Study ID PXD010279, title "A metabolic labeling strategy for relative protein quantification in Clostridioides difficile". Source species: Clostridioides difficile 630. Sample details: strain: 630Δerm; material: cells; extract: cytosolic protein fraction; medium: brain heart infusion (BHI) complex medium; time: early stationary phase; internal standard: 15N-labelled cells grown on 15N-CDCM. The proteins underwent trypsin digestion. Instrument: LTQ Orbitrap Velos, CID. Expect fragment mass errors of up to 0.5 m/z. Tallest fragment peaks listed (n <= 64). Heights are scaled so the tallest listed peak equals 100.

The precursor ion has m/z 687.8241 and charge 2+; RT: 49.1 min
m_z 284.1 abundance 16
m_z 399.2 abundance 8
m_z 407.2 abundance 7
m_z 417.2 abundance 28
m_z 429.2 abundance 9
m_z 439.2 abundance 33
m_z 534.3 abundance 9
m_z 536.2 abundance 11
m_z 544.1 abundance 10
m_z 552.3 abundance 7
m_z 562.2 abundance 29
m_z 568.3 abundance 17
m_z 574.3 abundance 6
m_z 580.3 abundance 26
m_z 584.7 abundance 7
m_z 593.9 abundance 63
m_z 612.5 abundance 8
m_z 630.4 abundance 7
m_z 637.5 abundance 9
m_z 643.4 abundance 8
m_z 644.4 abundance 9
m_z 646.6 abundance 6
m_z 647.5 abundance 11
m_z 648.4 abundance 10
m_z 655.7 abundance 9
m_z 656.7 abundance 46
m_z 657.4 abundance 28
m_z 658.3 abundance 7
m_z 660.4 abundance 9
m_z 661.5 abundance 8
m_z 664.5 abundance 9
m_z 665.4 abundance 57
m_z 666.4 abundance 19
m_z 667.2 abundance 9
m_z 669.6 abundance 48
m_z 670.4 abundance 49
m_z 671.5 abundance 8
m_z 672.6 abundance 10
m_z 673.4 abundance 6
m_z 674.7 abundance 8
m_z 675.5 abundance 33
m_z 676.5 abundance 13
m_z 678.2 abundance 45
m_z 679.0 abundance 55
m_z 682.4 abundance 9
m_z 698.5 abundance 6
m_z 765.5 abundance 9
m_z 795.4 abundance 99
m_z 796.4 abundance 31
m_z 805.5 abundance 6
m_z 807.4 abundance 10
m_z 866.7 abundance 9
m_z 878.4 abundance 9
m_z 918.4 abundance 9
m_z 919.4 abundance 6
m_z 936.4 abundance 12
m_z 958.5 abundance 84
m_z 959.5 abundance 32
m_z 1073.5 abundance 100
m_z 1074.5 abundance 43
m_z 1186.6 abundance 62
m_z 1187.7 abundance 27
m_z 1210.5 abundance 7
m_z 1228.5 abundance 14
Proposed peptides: {"TSLDYINEYEK": 0.99}
Mods: none
Theoretical neutral mass: 1373.6351 Da
Mass error: -1.0 ppm
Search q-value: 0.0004
Protein: Sulfatase (CD630_02120, Q18CV3)
Organism: Clostridioides difficile
Order not fixed by the main ion series: Y9-E10
Peak annotations: 284.1 b(3)-H2O; 399.2 b(4)-H2O; 417.2 b(4); 439.2 y(3); 552.3 a(5); 562.2 b(5)-H2O; 568.3 y(4); 580.3 b(5); 593.9 y(9)(2+); 637.5 y(10)(2+); 679.0 precursor-H2O(2+); 682.4 y(5); 795.4 y(6); 796.4 y(6) 13C; 807.4 b(7); 918.4 b(8)-H2O; 936.4 b(8); 958.5 y(7); 959.5 y(7) 13C; 1073.5 y(8); 1074.5 y(8) 13C; 1186.6 y(9); 1187.7 y(9) 13C; 1210.5 b(10)-H2O; 1228.5 b(10)